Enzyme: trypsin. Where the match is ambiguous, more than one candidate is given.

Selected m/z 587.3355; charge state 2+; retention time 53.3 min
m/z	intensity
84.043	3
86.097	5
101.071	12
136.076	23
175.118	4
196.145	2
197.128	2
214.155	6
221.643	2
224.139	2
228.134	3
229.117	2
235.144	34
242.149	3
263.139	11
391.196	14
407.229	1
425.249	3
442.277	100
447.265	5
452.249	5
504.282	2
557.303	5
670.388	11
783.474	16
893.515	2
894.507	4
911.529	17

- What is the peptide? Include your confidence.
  {"YVQILDPGIR": "very high"}

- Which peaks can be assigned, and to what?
  y1 = 175.118, y4 = 442.277, y5 = 557.303, y6 = 670.388, y7 = 783.474, y8 = 911.529, b2 = 263.139, b3 = 391.196, b4 = 504.282, y4-NH3 = 425.249, y8-H2O = 893.515, y8-NH3 = 894.507, y8-H2O^2 = 447.265, a2 = 235.144, internal QI-CO = 214.155, internal VQ = 228.134, internal LD = 229.117, internal QI = 242.149, immonium Q-NH3 = 84.043, immonium L/I = 86.097, immonium Q = 101.071, immonium Y = 136.076

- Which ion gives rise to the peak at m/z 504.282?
  At m/z 504.282 the ion is b4, which denotes the first 4 residues (YVQI), charge 1+.

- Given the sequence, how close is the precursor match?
  The m/z calculates to 587.3350, so the error is +0.9 ppm.

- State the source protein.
  alpha-glucosidase (SMACR_08660, A0A8S8ZKC9), residues 347 to 356.

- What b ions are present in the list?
  b2, b3 and b4.